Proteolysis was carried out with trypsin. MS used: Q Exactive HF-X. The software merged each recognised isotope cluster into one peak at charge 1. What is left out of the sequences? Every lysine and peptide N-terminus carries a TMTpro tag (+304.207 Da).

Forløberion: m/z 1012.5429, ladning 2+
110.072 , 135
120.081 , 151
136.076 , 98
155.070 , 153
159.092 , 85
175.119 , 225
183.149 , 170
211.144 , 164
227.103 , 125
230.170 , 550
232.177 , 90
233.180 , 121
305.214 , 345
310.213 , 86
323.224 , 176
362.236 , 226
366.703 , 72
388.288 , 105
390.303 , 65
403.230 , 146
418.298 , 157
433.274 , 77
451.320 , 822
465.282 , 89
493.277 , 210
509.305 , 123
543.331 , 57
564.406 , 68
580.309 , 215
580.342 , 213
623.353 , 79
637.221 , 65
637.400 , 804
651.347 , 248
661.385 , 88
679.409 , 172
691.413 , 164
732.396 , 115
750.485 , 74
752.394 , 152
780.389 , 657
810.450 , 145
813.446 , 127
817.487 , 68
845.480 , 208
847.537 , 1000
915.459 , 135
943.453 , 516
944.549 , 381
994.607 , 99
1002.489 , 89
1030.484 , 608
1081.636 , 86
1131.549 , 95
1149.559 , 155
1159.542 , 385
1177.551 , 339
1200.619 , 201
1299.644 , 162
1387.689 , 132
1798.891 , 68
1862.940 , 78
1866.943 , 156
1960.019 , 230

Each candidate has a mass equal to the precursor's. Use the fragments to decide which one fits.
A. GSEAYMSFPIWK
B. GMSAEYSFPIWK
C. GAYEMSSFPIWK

Option B. The number of matched b and y ions is 11 for A, 15 for B and 12 for C.

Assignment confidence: firm
Explained peaks: 120.081 is Imm-F; 136.076 is Imm-Y; 159.092 is Imm-W; 183.149 is PI-CO internal; 211.144 is PI internal; 305.214 is tag ion; 362.236 is b1; 451.320 is y1; 465.282 is a2; 493.277 is b2; 580.309 is b3; 623.353 is a4; 637.400 is y2; 651.347 is b4; 750.485 is y3; 752.394 is a5; 780.389 is b5; 847.537 is y4; 915.459 is a6; 943.453 is b6; 994.607 is y5; 1002.489 is a7; 1030.484 is b7; 1081.636 is y6; 1149.559 is a8; 1159.542 is b8-H2O; 1177.551 is b8; 1387.689 is b10